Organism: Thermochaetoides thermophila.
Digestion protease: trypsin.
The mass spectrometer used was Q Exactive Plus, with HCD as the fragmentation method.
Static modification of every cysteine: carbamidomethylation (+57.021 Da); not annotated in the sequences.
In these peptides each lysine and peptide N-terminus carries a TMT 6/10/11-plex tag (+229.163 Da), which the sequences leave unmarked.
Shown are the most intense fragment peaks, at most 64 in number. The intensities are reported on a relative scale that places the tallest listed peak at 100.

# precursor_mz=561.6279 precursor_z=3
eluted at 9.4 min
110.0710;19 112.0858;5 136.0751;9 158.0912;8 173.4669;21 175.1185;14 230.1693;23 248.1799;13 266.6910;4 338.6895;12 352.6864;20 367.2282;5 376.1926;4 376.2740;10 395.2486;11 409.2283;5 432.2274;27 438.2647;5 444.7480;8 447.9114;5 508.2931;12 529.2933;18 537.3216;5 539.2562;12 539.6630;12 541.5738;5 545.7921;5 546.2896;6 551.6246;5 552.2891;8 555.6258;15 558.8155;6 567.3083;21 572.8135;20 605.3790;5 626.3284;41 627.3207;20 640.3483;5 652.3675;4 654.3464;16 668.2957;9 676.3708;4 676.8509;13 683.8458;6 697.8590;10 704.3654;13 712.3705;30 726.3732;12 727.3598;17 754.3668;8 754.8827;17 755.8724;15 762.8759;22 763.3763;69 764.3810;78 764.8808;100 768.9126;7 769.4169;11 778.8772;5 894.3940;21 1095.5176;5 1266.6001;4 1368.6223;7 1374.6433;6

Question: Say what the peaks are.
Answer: y1 +R 175.1185, y4 +SGG 376.1926, y5 +Y 539.2562, y6 +E 668.2957, y8 +PQ(+0.98) 894.3940, y9^2 +K 626.3284, y10^2 +D 683.8458, b2 +SD 432.2274, b3^2 +K 395.2486, b5^2 +PQ(+0.98) 508.2931, b6^2 +E 572.8135, b7^2 +Y 654.3464, b8^2 +S 697.8590, b9^2 +G 726.3732, b10^2 +G 754.8827, y1-NH3 158.0912, parent-H2O^3 555.6258, immonium R-NH3 112.0858, immonium Y 136.0751, whole tag 230.1693

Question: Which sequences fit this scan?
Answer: SDKPQ(+0.98)EYSGGR [confident]

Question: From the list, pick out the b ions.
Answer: b2, b3, b5, b6, b7, b8, b9 and b10.